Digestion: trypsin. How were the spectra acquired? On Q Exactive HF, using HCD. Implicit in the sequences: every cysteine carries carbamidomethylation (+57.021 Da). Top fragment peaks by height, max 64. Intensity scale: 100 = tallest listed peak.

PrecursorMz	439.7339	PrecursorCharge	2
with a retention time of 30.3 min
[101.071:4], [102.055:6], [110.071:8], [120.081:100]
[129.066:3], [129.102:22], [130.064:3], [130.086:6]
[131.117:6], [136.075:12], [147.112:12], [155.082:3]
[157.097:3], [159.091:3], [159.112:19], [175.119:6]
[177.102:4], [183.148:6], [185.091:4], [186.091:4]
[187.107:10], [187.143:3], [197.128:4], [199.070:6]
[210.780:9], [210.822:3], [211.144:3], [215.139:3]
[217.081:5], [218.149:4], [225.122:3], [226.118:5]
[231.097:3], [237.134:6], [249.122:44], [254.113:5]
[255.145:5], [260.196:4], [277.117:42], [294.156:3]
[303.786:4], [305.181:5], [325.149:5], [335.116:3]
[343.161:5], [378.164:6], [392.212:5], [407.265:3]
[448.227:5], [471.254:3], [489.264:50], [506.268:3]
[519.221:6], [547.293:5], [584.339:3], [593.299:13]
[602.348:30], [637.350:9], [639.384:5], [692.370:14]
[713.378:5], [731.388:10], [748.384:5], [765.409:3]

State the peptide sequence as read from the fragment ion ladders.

The precursor is at m/z 439.7339, its charge is 2+, and its neutral mass is 877.453 Da.

The y ions, taken from the C-terminus, build up from water plus a proton (19.018):
y1 147.112: +128.094 = K
y2 218.149: +71.037 = A
y3 305.181: +87.032 = S
y4 392.212: +87.031 = S
y5 489.264: +97.052 = P
y6 602.348: +113.084 = L/I
y7 731.388: +129.040 = E
Gap from the last y ion to MH+: 147.07 = F

FELPSSAK is the matched peptide, and its calculated mass is 877.455 Da. Telling L from I takes more than these masses.

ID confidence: 99%
Peak identities:
ion	m/z
imm E	102.055
imm F	120.081
y1-H2O	129.102
y1-NH3	130.086
y1	147.112
internal-PS-CO	157.097
internal-LP-CO	183.148
internal-PS	185.091
internal-LP	211.144
y2	218.149
a2	249.122
b2	277.117
y3	305.181
internal-PSSA	343.161
y4	392.212
y5-H2O	471.254
y5	489.264
y6-H2O	584.339
y6	602.348
y7-H2O	713.378
y7	731.388